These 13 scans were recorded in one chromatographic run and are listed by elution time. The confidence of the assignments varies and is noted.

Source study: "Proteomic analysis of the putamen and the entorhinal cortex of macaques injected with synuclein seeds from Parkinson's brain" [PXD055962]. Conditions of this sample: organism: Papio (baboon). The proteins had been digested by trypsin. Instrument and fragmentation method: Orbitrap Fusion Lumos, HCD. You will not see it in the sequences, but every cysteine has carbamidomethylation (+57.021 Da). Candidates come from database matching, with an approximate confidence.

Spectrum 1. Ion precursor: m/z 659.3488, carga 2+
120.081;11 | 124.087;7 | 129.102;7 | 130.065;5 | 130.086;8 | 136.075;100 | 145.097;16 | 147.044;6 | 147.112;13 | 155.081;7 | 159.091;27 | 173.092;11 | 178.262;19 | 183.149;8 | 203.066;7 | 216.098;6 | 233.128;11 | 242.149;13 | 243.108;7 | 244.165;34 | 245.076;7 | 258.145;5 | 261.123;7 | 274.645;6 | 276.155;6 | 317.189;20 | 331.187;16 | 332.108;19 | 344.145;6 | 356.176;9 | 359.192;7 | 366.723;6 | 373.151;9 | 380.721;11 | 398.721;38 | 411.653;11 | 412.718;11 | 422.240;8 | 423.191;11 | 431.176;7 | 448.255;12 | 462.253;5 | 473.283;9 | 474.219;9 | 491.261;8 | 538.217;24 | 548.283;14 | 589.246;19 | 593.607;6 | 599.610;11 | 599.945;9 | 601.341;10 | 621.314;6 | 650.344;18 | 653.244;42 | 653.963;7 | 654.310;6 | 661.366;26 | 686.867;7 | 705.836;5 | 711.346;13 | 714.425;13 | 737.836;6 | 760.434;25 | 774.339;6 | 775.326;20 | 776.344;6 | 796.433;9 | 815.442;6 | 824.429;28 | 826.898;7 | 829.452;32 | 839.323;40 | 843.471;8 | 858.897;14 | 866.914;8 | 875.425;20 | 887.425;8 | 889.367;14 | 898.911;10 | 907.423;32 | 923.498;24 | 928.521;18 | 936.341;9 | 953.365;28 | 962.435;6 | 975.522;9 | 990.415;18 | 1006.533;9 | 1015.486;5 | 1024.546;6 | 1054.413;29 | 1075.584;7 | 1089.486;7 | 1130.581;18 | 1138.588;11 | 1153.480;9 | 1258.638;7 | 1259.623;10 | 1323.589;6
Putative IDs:
  QNFVDLQGQLR (confidence 90%)
Peak annotations: 829.452 is y7+; 928.521 is y8+; 650.344 is precursor-H2O++; 714.425 is y6+; 120.081 is immonium F; 601.341 is y5+; 473.283 is y4+; 373.151 is b3-NH3+; 243.108 is b2+; 1075.584 is y9+
Another precursor seems to contribute: YPIEHGIITNWDDM[Oxidation]EK [z=3] - 147.112 is y1+; 261.123 is b2+; 276.155 is y2+; 423.191 is y3+; 538.217 is y4+; 653.244 is y5+; 839.323 is y6+; 923.498 is b8+; 953.365 is y7+; 1024.546 is b9+; 1054.413 is y8+; 1138.588 is b10+

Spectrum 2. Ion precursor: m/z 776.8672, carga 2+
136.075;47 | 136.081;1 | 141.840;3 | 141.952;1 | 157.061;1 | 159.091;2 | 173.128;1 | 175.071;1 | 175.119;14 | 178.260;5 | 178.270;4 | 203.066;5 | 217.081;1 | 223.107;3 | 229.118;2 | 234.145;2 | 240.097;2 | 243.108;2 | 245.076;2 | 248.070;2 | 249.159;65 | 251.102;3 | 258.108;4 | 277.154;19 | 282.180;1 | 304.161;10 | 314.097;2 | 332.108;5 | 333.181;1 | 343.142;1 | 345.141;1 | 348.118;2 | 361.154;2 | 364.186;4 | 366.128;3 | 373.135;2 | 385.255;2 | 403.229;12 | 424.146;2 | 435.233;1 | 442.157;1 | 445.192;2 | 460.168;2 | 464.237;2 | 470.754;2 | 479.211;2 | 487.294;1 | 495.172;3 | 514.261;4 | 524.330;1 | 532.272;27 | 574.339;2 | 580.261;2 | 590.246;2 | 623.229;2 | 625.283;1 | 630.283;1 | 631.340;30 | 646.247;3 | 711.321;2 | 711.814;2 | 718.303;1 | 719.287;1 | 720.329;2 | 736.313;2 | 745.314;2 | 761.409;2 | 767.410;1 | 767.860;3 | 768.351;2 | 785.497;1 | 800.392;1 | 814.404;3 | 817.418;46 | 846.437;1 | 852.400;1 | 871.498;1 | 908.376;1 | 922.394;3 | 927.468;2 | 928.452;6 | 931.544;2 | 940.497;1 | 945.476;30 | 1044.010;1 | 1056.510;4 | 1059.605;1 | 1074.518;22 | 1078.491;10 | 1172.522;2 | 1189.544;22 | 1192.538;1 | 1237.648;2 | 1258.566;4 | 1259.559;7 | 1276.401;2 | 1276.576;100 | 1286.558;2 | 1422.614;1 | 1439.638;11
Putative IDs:
  LYSDEQWVEVER (confidence 99%)
Peak annotations: 1276.576 is y10+; 249.159 is a2+; 136.075 is immonium Y; 817.418 is y6+; 945.476 is y7+; 631.340 is y5+; 532.272 is y4+; 1189.544 is y9+; 1074.518 is y8+; 277.154 is b2+; 175.119 is y1+; 403.229 is y3+; 1439.638 is y11+; 304.161 is y2+; 1259.559 is y10-NH3+; 928.452 is y7-NH3+; 332.108 is int. SDE; 203.066 is int. SD; 258.108 is int. EQ; 1056.510 is y8-H2O+; 1258.566 is y10-H2O+; 364.186 is b3+; 514.261 is y4-H2O+; 251.102 is int. YS; 366.128 is int. YSD; 223.107 is int. YS-CO; 767.860 is precursor-H2O++; 922.394 is b7+; 495.172 is int. YSDE; 927.468 is y7-H2O+; 479.211 is b4+; 711.814 is y11-NH3++; 460.168 is int. SDEQ; 720.329 is y11++; 245.076 is int. DE; 240.097 is int. EQ-H2O; 1172.522 is y9-NH3+; 736.313 is b6+; 373.135 is int. DEQ; 348.118 is int. YSD-H2O; 159.091 is immonium W; 768.351 is precursor-NH3++; 314.097 is int. SDE-H2O; 464.237 is y7-H2O++; 711.321 is y11-H2O++; 590.246 is b5-H2O+; 229.118 is int. VE; 1422.614 is y11-NH3+; 718.303 is b6-H2O+; 719.287 is b6-NH3+; 175.071 is int. SD-CO; 800.392 is y6-NH3+; 217.081 is int. DE-CO; 630.283 is y10-NH3++
Another precursor seems to contribute: CSLNPEWNETFR [z=2] - 248.070 is b2+; 361.154 is b3+; 852.400 is y6+; 1078.491 is y8+; 1192.538 is y9+

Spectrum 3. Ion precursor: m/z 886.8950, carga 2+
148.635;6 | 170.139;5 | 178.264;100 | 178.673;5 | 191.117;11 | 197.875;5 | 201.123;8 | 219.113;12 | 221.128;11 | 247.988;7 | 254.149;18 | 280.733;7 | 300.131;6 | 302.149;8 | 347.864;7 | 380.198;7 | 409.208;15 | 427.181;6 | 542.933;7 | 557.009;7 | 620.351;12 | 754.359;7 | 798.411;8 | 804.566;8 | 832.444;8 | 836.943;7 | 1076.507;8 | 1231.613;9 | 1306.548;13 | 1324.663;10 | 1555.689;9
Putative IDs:
  AFTFDDEDDELSQLK (confidence 90%)
Peak annotations: 1306.548 is y11+; 219.113 is b2+; 191.117 is a2+; 1076.507 is y9+; 302.149 is b3-H2O+; 832.444 is y7+

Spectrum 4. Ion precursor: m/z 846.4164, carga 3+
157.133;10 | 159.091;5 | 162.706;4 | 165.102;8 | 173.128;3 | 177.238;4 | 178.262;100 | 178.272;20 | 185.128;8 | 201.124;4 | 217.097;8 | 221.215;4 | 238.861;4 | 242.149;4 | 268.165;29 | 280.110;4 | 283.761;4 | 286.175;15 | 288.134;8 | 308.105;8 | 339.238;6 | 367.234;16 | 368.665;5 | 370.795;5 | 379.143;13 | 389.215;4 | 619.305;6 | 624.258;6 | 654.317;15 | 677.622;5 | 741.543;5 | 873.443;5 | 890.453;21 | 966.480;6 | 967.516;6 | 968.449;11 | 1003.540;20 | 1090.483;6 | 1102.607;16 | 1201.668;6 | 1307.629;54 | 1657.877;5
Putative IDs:
  FCALNWEEQSAVVLATVDNDKK (confidence 90%)
Peak annotations: 268.165 is int. LAT-H2O; 890.453 is y8+; 1003.540 is y9+; 1102.607 is y10+; 286.175 is int. LAT; 379.143 is b3+; 308.105 is b2+; 966.480 is y17++; 619.305 is y5+; 1201.668 is y11+; 873.443 is y16++; 159.091 is immonium W; 280.110 is a2+

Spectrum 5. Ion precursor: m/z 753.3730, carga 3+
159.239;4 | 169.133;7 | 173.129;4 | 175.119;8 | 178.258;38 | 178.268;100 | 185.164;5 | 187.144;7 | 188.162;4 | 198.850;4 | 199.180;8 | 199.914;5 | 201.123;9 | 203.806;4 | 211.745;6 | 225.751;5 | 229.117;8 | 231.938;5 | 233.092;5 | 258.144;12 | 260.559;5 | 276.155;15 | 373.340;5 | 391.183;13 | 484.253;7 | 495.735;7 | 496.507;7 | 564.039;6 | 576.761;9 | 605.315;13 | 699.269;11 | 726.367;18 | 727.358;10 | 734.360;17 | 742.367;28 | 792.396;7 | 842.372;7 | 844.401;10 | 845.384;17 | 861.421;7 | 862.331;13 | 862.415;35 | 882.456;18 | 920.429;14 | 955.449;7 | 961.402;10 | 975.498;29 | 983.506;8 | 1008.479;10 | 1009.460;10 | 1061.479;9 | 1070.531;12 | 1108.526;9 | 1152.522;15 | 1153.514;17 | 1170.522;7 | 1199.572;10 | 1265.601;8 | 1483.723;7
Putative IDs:
  IGITNYEEYSLIQETIDEK (confidence 90%)
Peak annotations: 862.415 is y7+; 975.498 is y8+; 1153.514 is b10-NH3+; 734.360 is y6+; 845.384 is y7-NH3+; 1152.522 is b10-H2O+; 276.155 is y2+; 920.429 is b8+; 605.315 is y5+; 391.183 is y3+; 258.144 is y2-H2O+; 844.401 is y7-H2O+; 1265.601 is b11-H2O+; 1170.522 is b10+

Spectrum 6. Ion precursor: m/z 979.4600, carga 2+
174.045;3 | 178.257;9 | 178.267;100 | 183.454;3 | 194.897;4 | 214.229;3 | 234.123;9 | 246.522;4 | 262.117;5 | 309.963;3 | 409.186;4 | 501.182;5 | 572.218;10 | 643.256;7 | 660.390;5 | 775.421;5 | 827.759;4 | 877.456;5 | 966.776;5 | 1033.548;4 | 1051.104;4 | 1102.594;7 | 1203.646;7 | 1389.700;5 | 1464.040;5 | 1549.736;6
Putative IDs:
  NFFCDATLDVDGETLIK (confidence 90%)
Peak annotations: 234.123 is a2+; 1102.594 is y10+; 1203.646 is y11+; 1549.736 is y14+; 1389.700 is y13+; 660.390 is y6+; 262.117 is b2+; 775.421 is y7+; 409.186 is b3+

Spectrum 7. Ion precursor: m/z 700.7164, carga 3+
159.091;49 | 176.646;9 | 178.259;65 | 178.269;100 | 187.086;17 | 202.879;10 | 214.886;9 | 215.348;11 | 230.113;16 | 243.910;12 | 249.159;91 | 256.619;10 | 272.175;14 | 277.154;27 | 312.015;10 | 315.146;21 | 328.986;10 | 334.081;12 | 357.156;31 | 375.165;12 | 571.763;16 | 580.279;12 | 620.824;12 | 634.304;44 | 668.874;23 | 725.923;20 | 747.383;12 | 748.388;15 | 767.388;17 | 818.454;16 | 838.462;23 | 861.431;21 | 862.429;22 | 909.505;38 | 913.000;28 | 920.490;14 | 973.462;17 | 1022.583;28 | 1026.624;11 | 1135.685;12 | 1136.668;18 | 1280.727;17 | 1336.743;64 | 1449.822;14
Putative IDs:
  LYSTWIGGSILASLDTFKK (confidence 90%)
Peak annotations: 249.159 is a2+; 1336.743 is y13+; 159.091 is immonium W; 909.505 is y8+; 357.156 is int. STW-H2O; 1022.583 is y9+; 277.154 is b2+; 668.874 is y13++; 838.462 is y7+; 818.454 is y15++; 1449.822 is y14+; 375.165 is int. STW

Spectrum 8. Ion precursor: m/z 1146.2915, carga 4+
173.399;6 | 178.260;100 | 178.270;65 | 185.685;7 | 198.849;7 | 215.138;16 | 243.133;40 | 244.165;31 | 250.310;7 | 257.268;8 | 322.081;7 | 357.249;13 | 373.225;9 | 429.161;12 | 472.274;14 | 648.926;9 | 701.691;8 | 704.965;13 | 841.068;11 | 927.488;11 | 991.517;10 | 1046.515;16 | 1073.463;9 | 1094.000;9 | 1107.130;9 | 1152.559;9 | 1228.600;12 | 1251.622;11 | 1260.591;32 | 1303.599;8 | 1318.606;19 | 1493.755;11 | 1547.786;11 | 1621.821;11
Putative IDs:
  IEVEQALAHPYLEQYYDPSDEPIAEAPFKFDM[Oxidation]ELDDLPK (confidence 90%)
Peak annotations: 243.133 is b2+; 1260.591 is y22++; 244.165 is y2+; 215.138 is a2+; 1046.515 is y18++; 472.274 is y4+; 357.249 is y3+; 1228.600 is y22-CH4SO++; 429.161 is int. PSDE; 1251.622 is b11+; 1621.821 is b14+; 1493.755 is b13+; 991.517 is b9+; 373.225 is int. PFK

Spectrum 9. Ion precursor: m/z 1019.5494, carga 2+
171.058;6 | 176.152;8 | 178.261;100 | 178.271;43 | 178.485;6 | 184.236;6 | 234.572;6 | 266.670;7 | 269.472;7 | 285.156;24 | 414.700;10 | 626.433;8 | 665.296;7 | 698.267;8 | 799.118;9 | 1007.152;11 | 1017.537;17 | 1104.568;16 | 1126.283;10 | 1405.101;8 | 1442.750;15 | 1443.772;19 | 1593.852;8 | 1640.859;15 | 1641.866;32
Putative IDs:
  GINLPTPAGLSPGDLDVFVR (confidence 90%)
Peak annotations: 285.156 is b3+; 1017.537 is y9+; 1104.568 is y10+; 1442.750 is y14+; 1640.859 is y16+

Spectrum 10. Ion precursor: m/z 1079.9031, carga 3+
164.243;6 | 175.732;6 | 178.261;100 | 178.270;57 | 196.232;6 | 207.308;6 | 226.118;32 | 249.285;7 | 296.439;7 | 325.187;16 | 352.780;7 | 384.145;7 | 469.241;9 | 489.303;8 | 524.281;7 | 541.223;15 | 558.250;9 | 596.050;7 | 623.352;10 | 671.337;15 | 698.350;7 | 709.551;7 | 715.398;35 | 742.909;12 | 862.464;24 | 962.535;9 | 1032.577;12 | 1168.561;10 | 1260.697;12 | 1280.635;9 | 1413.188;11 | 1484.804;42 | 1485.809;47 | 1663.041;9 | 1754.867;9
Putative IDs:
  QDSNLIGPEGGVLSSTVVPQVQAVFPEGALTK (confidence 90%)
Peak annotations: 1485.809 is y14+ 13C; 1484.804 is y14+; 715.398 is y7+; 862.464 is y8+; 325.187 is int. VPQ; 541.223 is b5-NH3+; 671.337 is b6+; 1032.577 is y10+; 742.909 is y14++; 623.352 is int. PQVQAV; 1280.635 is b13+; 558.250 is b5+; 489.303 is y5+; 524.281 is int. PQVQA

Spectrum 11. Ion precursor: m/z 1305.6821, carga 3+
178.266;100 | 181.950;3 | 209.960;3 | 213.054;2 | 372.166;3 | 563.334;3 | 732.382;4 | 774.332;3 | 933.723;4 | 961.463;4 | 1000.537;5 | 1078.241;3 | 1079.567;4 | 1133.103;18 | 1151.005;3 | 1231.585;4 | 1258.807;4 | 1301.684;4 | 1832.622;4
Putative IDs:
  FLEEVGSQALVAGSYVPPSTVLQQIDSVANADIINAAK (confidence 60%)
Peak annotations: 1133.103 is y22++; 1000.537 is y10+; 961.463 is b9+; 1301.684 is b13+

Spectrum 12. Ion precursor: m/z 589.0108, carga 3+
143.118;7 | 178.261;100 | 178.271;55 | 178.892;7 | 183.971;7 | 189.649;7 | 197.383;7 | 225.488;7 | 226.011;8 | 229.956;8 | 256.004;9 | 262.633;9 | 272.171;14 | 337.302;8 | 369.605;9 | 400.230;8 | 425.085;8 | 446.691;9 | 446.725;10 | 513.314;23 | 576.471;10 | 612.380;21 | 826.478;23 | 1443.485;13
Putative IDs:
  GLDTVVGLLADVVLQPR (confidence 90%)
Peak annotations: 513.314 is y4+; 826.478 is y7+; 612.380 is y5+; 272.171 is y2+; 400.230 is y3+; 143.118 is a2+

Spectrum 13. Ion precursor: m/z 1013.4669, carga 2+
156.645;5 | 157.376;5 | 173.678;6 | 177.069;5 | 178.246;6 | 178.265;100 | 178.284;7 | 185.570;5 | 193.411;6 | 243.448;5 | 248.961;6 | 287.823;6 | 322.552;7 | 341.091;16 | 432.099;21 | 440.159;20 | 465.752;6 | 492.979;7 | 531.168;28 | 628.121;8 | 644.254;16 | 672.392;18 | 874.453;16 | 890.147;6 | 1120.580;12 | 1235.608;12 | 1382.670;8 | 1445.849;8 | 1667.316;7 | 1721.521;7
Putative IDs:
  [Gln->pyro-Glu]-QCCVLFDFVSDPLSDLK (confidence 90%)
Peak annotations: 531.168 is b4+; 432.099 is b3+; 672.392 is y6+; 644.254 is b5+; 874.453 is y8+; 1120.580 is y10+; 1235.608 is y11+; 1382.670 is y12+